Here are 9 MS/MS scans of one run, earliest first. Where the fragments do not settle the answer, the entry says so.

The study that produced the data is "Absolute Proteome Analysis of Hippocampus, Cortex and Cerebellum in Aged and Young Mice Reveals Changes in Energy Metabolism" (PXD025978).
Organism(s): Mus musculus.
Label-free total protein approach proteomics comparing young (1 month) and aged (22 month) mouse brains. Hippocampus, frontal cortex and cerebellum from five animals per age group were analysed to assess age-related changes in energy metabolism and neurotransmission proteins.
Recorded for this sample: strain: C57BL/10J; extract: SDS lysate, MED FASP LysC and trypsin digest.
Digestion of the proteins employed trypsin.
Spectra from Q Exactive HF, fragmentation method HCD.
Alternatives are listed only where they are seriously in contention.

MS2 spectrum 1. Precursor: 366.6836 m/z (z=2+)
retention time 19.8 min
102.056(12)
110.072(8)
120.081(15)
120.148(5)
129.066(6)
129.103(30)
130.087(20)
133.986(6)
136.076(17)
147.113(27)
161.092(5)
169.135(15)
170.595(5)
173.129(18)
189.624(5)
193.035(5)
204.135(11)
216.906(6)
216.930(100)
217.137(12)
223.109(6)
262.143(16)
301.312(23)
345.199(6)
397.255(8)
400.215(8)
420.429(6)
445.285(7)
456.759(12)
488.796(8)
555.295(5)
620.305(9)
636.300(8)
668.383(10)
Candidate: no peptide assigned

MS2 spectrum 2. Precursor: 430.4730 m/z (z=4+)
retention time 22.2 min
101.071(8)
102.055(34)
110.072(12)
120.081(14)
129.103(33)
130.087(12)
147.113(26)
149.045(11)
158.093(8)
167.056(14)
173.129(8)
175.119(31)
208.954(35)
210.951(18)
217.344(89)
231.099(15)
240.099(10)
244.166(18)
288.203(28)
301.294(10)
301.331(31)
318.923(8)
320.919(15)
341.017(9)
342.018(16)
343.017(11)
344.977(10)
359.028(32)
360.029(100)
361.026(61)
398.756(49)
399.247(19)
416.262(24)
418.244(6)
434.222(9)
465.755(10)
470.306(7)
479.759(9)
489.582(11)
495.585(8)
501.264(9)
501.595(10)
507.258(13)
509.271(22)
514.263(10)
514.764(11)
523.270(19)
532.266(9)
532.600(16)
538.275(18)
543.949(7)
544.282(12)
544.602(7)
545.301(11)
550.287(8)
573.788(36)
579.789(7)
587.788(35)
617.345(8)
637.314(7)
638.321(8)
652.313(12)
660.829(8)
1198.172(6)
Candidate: AQQNRRGFSEEQLR
Estimated confidence: 0.95
Peak annotations: 175.12 [y1+], 288.20 [y2+], 416.26 [y3+], 545.30 [y4+], 507.26 [y12+++], 479.76 [b8++], 523.27 [b9++], 587.79 [b10++], 652.31 [b11++], 158.09 [y1-NH3+], 514.26 [b9-H2O++], 101.07 [Imm-Q], 102.06 [Imm-E], 120.08 [Imm-F], 514.76 [b9-H2O++ isotope]

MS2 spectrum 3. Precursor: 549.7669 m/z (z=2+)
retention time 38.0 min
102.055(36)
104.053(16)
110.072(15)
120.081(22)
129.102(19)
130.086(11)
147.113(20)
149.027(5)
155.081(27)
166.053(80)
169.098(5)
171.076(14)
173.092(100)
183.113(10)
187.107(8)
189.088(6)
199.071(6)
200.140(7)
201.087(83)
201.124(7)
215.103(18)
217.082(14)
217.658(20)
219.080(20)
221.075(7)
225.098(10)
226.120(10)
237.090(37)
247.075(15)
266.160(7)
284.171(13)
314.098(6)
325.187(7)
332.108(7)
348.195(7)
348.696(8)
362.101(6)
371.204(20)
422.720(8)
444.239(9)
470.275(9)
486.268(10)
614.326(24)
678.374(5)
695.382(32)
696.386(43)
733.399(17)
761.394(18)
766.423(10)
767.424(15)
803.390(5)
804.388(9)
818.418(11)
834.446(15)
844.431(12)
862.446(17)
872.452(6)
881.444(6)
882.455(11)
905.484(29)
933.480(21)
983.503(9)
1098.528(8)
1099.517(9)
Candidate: no peptide assigned

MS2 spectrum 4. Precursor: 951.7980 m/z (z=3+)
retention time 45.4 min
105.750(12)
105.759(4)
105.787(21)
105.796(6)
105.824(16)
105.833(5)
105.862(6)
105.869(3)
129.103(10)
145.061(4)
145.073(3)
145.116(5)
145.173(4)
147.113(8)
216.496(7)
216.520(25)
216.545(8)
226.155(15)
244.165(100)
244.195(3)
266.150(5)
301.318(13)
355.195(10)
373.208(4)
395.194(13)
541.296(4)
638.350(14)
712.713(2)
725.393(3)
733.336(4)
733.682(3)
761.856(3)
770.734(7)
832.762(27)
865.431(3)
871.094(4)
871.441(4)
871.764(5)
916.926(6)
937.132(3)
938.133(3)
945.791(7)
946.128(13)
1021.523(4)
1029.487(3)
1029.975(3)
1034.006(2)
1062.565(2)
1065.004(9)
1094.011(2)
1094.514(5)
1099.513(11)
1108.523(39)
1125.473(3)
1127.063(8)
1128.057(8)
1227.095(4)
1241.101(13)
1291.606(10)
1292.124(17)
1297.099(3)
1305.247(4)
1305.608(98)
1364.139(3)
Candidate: unidentified

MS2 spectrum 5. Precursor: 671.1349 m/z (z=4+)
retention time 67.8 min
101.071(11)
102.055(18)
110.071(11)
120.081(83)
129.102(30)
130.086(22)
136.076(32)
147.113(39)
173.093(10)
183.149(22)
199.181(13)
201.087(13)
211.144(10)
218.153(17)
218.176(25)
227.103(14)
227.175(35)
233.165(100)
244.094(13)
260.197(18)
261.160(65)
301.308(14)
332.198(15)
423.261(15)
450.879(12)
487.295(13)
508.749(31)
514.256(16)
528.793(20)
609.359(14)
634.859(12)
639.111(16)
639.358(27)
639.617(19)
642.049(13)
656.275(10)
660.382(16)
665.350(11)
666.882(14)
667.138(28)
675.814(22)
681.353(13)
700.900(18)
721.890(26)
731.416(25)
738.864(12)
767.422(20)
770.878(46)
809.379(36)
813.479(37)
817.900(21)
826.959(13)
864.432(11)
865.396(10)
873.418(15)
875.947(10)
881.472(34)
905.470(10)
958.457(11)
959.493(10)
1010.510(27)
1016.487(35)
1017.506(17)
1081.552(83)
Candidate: none found
Part of the spectrum fits: FLAENSASVYIK [z=2] - 147.11 [y1+], 260.20 [y2+], 261.16 [b2+], 332.20 [b3+], 423.26 [y3+], 609.36 [y5+], 881.47 [y8+], 1010.51 [y9+], 1081.55 [y10+]

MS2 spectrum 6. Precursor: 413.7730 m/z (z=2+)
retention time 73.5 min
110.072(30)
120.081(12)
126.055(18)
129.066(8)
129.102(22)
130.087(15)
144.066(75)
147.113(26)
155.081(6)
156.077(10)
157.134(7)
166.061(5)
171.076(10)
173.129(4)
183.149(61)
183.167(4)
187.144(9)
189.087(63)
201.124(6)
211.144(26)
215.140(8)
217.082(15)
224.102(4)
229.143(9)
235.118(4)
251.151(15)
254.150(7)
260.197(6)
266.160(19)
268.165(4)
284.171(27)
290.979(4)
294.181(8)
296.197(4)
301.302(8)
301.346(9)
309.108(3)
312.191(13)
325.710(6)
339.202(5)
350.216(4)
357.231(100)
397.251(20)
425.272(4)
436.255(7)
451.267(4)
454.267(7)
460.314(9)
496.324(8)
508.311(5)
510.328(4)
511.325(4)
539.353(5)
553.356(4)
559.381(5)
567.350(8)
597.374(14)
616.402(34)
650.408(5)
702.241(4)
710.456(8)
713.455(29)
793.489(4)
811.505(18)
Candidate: LPGVSLLK
Estimated confidence: 0.90
Peak annotations: 147.11 [y1+], 260.20 [y2+], 460.31 [y4+], 559.38 [y5+], 616.40 [y6+], 713.46 [y7+], 357.23 [y7++], 211.14 [b2+], 268.17 [b3+], 454.27 [b5+], 567.35 [b6+], 129.10 [y1-H2O+], 130.09 [y1-NH3+], 436.26 [b5-H2O+], 183.15 [a2+], 539.35 [a6+], 254.15 [internal PGV]
Likely interfering peptide: DTPLTLTVLHK [z=3] - 217.08 [b2+], 284.17 [y2+], 496.32 [y4+], 597.37 [y5+], 710.46 [y6+], 811.51 [y7+]

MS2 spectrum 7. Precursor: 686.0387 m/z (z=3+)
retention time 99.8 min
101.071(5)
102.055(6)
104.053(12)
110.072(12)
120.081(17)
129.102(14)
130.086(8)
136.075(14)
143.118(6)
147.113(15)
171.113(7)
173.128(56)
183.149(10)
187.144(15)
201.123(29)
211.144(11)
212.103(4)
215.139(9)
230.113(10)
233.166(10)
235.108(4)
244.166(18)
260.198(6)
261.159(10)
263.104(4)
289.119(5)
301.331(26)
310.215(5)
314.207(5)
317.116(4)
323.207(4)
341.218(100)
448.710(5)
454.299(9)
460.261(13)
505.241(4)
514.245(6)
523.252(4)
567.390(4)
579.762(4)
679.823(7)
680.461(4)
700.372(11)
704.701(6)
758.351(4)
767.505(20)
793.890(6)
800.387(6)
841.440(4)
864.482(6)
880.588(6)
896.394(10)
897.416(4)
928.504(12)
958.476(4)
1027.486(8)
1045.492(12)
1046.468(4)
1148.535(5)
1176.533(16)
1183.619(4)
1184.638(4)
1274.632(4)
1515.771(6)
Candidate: not identified

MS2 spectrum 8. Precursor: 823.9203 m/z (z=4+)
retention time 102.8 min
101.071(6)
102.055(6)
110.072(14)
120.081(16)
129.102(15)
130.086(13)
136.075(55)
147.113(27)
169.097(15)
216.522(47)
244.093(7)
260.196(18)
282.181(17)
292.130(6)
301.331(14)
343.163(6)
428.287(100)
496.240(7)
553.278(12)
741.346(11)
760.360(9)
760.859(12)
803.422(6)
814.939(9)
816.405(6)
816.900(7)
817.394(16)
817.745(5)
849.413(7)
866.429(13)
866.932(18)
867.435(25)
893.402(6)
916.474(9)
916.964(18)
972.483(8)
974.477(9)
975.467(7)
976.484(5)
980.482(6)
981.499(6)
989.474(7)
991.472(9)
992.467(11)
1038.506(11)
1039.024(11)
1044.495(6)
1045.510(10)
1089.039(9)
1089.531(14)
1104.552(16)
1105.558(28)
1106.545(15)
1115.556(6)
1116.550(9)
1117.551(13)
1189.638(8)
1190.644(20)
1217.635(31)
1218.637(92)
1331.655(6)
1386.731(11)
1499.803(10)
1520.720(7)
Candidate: unassigned

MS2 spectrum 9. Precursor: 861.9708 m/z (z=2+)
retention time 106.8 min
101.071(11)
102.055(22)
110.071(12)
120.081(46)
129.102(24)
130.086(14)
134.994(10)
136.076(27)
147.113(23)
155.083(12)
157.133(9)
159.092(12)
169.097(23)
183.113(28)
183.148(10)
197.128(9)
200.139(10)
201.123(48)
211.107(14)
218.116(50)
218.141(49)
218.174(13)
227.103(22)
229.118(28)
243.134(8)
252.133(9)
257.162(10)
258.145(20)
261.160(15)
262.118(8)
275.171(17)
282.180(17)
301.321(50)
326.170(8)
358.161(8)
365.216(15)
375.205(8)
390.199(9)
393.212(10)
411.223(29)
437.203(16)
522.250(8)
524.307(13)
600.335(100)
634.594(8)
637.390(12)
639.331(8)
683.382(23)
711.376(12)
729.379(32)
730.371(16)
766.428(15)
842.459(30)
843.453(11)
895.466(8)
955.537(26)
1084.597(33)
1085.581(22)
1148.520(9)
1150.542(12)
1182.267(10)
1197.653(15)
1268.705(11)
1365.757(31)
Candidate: no reliable match